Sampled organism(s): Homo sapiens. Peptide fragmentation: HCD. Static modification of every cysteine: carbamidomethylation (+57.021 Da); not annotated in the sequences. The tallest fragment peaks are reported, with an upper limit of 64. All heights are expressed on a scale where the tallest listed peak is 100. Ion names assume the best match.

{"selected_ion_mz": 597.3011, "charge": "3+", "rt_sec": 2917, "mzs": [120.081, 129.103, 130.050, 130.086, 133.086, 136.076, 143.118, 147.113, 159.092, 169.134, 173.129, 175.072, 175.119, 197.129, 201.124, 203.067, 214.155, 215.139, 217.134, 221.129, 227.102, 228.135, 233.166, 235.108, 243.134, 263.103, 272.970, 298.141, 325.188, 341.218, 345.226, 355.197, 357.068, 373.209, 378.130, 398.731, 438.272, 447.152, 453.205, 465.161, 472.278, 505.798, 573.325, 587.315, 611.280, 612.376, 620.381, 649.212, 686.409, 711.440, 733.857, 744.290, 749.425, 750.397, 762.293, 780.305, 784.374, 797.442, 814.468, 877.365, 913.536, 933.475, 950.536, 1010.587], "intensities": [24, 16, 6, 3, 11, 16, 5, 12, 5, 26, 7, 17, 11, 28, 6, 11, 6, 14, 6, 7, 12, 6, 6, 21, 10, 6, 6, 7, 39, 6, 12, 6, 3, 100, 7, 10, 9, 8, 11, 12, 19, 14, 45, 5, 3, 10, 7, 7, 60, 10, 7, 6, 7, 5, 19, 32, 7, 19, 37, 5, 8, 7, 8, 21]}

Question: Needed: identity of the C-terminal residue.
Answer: Lysine, written K.

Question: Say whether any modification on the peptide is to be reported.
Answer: Yes. To report: deamidation on N3.

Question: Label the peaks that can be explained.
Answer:
120.081: imm F
129.103: y1-H2O
130.086: y1-NH3
147.113: y1
169.134: internal PV-CO
173.129: internal SL-CO
175.072: a2
197.129: internal PV
201.124: internal SL
203.067: b2
215.139: internal IT
227.102: internal PE
228.135: internal VQ
235.108: internal N(+0.98)F-CO
263.103: internal N(+0.98)F
325.188: internal PVQ
341.218: internal VQI
355.197: y3-H2O
373.209: y3
378.130: internal N(+0.98)FD
398.731: y7-H2O 2+
438.272: internal LPVQ
447.152: b4-H2O
465.161: b4
472.278: y4
505.798: y9 2+
573.325: y5
649.212: b6-H2O
686.409: y6
762.293: b7-H2O
780.305: b7
797.442: y7-NH3
814.468: y7
877.365: b8
913.536: y8
1010.587: y9

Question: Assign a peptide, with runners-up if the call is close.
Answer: DSN(+0.98)FDSLPVQITVPEK
ID confidence: confident

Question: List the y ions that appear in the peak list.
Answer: y1, y3, y4, y5, y6, y7, y8 and y9.

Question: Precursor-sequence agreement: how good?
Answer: The theoretical m/z is 597.3000, which gives an error of +1.8 ppm.